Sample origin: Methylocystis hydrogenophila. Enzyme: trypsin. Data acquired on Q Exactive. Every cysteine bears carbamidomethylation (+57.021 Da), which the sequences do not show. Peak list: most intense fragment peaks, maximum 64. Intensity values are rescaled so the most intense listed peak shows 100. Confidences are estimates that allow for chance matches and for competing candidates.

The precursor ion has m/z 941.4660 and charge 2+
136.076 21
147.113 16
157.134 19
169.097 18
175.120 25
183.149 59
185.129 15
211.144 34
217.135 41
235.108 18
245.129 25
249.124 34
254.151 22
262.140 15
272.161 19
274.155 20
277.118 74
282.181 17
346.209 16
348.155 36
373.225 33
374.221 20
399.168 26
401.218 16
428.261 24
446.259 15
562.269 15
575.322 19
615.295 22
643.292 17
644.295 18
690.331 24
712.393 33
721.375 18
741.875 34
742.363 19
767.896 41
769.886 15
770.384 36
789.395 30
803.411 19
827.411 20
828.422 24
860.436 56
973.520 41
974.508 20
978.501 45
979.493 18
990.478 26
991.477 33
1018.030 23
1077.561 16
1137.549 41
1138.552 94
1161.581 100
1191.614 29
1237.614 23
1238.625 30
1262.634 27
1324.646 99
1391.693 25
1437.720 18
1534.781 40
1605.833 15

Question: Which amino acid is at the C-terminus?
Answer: Lysine, written K.

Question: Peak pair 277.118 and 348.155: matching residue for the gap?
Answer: The spacing comes out at 71.037. That corresponds to alanine (A), residue mass 71.037.

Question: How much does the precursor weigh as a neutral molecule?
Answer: 1880.917 Da. Working: subtract the proton mass 1.00728 from the m/z, then multiply by 2.

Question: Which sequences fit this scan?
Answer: FEAPIYGMLAVEDAIDK, probability 0.99

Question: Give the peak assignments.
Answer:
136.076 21 immonium Y
147.113 16 y1
157.134 19 unknown
169.097 18 unknown
175.120 25 unknown
183.149 59 unknown
185.129 15 unknown
211.144 34 unknown
217.135 41 unknown
235.108 18 unknown
245.129 25 unknown
249.124 34 a2
254.151 22 unknown
262.140 15 y2
272.161 19 unknown
274.155 20 unknown
277.118 74 b2
282.181 17 internal API
346.209 16 unknown
348.155 36 b3
373.225 33 unknown
374.221 20 unknown
399.168 26 unknown
401.218 16 unknown
428.261 24 unknown
446.259 15 y4
562.269 15 internal PIYGM
575.322 19 unknown
615.295 22 unknown
643.292 17 unknown
644.295 18 unknown
690.331 24 y6
712.393 33 unknown
721.375 18 unknown
741.875 34 unknown
742.363 19 unknown
767.896 41 y14²⁺
769.886 15 unknown
770.384 36 unknown
789.395 30 y7
803.411 19 y15²⁺
827.411 20 unknown
828.422 24 unknown
860.436 56 y8
973.520 41 y9
974.508 20 unknown
978.501 45 unknown
979.493 18 unknown
990.478 26 unknown
991.477 33 unknown
1018.030 23 unknown
1077.561 16 unknown
1137.549 41 unknown
1138.552 94 unknown
1161.581 100 y11
1191.614 29 unknown
1237.614 23 unknown
1238.625 30 unknown
1262.634 27 unknown
1324.646 99 y12
1391.693 25 unknown
1437.720 18 y13
1534.781 40 y14
1605.833 15 y15

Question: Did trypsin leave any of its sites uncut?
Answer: Missed cleavages: none.

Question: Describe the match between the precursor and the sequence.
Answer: Error -3.0 ppm vs. calculated m/z 941.4688.

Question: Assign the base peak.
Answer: m/z 1161.581 is y11: the last 11 residues (GMLAVEDAIDK), charge 1+.

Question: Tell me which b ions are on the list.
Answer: b2 and b3.